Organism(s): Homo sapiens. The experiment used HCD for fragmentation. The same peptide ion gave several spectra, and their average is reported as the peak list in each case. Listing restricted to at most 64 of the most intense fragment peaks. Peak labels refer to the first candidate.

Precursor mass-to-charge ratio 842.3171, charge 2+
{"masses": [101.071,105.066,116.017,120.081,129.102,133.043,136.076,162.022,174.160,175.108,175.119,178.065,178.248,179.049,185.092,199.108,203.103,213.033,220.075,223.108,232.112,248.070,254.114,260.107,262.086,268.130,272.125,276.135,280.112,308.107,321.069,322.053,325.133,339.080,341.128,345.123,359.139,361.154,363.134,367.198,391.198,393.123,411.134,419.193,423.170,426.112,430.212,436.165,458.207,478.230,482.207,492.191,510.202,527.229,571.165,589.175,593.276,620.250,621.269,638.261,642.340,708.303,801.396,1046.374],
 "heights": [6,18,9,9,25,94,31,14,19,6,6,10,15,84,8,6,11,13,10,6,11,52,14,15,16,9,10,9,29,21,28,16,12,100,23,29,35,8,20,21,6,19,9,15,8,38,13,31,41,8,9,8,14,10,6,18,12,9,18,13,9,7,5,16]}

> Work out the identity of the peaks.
[(179.049, "y1+"), (339.080, "y2+"), (426.112, "y3+"), (589.175, "y4+"), (1046.374, "y8+"), (203.103, "b2+"), (363.134, "b3+"), (510.202, "b4+"), (638.261, "b5+"), (321.069, "y2-H2O+"), (571.165, "y4-H2O+"), (185.092, "b2-H2O+"), (345.123, "b3-H2O+"), (492.191, "b4-H2O+"), (620.250, "b5-H2O+"), (175.108, "a2+"), (482.207, "a4+"), (341.128, "PTC(+57.02)-H2O internal"), (359.139, "PTC(+57.02) internal"), (361.154, "TC(+57.02)V internal"), (393.123, "YSC(+57.02)-H2O internal"), (411.134, "YSC(+57.02) internal"), (423.170, "C(+57.02)VY internal"), (436.165, "C(+57.02)FQ internal"), (458.207, "PTC(+57.02)V internal"), (621.269, "PTC(+57.02)VY internal"), (708.303, "PTC(+57.02)VYS internal"), (101.071, "Imm-Q"), (120.081, "Imm-F"), (133.043, "Imm-C(cam)"), (136.076, "Imm-Y")]

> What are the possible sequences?
1) TTC(+57.02)FQPTC(+57.02)VYSC(+57.02)C(+57.02) (99%)

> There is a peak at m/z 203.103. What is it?
The signal at m/z 203.103 corresponds to b2+, namely the first 2 residues (TT), charge 1+.